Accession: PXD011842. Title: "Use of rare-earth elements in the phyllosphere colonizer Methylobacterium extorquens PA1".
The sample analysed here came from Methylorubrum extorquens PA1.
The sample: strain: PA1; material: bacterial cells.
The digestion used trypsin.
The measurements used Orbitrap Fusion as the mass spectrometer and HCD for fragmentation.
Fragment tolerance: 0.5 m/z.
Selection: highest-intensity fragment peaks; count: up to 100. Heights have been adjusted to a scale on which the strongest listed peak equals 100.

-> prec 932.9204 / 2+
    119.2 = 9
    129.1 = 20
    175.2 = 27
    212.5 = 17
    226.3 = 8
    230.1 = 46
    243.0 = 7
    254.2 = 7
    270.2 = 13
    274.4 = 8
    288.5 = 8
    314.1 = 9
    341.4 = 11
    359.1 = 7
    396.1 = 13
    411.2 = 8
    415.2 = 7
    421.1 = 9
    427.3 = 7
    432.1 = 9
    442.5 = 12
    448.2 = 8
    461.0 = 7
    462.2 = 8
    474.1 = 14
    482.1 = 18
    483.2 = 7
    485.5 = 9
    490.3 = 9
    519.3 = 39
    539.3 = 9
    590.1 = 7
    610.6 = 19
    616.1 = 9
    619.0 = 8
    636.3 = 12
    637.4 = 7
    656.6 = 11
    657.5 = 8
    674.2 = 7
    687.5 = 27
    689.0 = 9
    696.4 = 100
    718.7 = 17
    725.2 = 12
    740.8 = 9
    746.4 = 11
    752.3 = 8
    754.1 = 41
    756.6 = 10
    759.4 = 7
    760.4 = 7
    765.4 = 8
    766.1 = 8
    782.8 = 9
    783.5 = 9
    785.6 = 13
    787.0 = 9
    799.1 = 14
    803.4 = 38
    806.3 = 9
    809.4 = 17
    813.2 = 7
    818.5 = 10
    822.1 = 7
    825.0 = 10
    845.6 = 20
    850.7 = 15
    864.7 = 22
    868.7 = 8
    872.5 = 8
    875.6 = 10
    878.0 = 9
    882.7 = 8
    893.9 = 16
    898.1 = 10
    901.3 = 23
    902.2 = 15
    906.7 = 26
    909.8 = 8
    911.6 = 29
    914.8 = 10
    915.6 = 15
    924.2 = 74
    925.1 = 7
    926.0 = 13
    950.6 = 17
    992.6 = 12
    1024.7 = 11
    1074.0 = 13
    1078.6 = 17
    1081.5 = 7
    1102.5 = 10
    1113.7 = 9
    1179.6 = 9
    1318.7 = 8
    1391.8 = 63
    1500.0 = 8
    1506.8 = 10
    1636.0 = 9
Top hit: TQEDPDTQFFHAC(+57.02)LR
Estimated probability: 0.99
Modifications: carbamidomethylation on C13
Theoretical neutral mass: 1863.8210 Da
Share of listed intensity explained: 38%
Observed mass: 1863.826 Da
Order not fixed by the main ion series: P5-D6, F10-H11, C13-L14
Fragment annotation:
175.2 y1+
230.1 b2+
270.2 y2-H2O+
359.1 b3+
448.2 y3+
474.1 b4+
519.3 y4+
696.4 y11++
754.1 y12++
759.4 a7+
803.4 y6+
818.5 y13++
882.7 y14++
924.2 precursor-H2O++
950.6 y7+
1078.6 y8+
1179.6 y9+
1318.7 a11+
1391.8 y11+
1506.8 y12+